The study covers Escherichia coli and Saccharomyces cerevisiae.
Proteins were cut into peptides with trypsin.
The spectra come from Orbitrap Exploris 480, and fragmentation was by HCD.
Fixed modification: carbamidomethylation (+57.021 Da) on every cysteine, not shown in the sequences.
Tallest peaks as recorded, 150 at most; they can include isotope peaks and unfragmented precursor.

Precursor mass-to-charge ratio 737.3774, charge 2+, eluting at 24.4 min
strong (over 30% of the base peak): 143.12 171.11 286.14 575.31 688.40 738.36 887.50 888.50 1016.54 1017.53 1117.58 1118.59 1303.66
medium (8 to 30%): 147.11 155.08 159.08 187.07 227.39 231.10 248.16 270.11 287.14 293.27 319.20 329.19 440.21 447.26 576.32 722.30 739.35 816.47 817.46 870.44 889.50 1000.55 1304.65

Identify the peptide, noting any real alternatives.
{"VADATEAQIQQATK": 0.99}

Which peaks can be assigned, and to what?
a2 = 143.12 | y1 = 147.11 | int AD-CO = 159.08 | b2 = 171.11 | int AD = 187.07 | int TE = 231.10 | y2 = 248.16 | b3 = 286.14 | b3 iso1 = 287.14 | y3 = 319.20 | b5-H2O = 440.21 | y4 = 447.26 | y5 = 575.31 | y5 iso1 = 576.32 | y6 = 688.40 | y7 = 816.47 | y8 = 887.50 | y9 = 1016.54 | y9 iso1 = 1017.53 | y10 = 1117.58 | y10 iso1 = 1118.59 | y12 = 1303.66